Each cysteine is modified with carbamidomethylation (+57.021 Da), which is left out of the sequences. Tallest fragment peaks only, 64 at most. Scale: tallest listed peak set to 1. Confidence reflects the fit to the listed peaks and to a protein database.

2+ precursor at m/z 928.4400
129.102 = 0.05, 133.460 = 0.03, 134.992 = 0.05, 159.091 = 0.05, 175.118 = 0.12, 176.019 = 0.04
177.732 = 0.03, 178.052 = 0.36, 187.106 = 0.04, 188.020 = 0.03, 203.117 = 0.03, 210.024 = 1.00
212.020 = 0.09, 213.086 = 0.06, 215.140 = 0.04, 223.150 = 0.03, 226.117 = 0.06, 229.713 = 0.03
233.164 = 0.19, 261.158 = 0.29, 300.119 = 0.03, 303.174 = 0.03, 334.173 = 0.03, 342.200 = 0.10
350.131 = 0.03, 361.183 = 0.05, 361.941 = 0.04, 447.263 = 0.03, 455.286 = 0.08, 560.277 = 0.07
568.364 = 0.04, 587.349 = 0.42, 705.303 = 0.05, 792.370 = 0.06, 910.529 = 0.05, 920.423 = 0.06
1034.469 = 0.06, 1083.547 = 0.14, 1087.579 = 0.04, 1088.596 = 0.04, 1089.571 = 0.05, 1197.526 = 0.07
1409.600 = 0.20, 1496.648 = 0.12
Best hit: IFVSPDYNQTMEQQR
Probability correct: 99%
Modifications: none
Molecular formula: C80H122N22O27S
Theoretical neutral mass: 1854.8570 Da
Matched intensity: 31%
Neutral mass: 1854.865 Da
Order not shown by the fragments: I1-F2, P5-D6, T10-M11, E12-Q13
Peak annotations:
* 175.118 = y1
* 233.164 = a2
* 261.158 = b2
* 300.119 = int(SPD)
* 303.174 = y2
* 334.173 = int(FVS)
* 447.263 = b4
* 560.277 = y4
* 705.303 = y11^2
* 792.370 = y6
* 920.423 = y7
* 1034.469 = y8
* 1197.526 = y9
* 1409.600 = y11
* 1496.648 = y12

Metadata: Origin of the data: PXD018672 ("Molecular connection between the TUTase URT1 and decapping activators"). The sample comes from Arabidopsis thaliana. Digested with trypsin.